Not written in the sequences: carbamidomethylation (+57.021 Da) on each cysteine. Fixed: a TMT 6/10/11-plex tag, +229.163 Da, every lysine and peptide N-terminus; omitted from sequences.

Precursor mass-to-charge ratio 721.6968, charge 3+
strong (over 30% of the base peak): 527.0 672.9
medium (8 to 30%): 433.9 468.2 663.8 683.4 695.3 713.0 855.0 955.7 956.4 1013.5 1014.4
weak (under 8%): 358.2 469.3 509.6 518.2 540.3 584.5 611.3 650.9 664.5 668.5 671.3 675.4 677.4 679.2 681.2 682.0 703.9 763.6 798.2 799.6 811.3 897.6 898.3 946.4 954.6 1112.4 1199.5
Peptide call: QLS(+79.97)ALSSDGEGQGRPVPR, 0.95
Molecular formula: C84[13C]4H149N27[15N]O33P
Calculated monoisotopic mass: 2162.0684 Da
Mass error: +0.1 ppm
Bonds covered: 7 of 17
Protein's organism: Homo sapiens
Residues whose order the peaks leave open: L2-S3, A4-L5, G9-E10, G11-R14, P15-R18
Annotated peaks:
468.2: y4
433.9: y8 2+
527.0: y10 2+ +GE
584.5: y11 2+ +D
671.3: y13 2+ +SS
763.6: y15 2+ +AL
358.2: b1 +Q
798.2: y16-H3PO4 2+
540.3: b3-H3PO4
611.3: b4-H3PO4
1013.5: b8-H3PO4
1199.5: b10-H3PO4
799.6: b14-H3PO4 2+
897.6: b16-H3PO4 2+
469.3: y4 M+1
1014.4: b8-H3PO4 M+1

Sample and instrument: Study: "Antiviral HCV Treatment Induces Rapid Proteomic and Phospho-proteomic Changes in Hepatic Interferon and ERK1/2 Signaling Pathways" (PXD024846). The biological material was derived from Homo sapiens. Recorded for this sample: material: liver biopsy; clinical group: chronic hepatitis C virus infection; treatment: before and after direct-acting antiviral therapy mixed in TMT plex. Instrument: Orbitrap Fusion. Expect fragment mass errors of up to 0.5 m/z.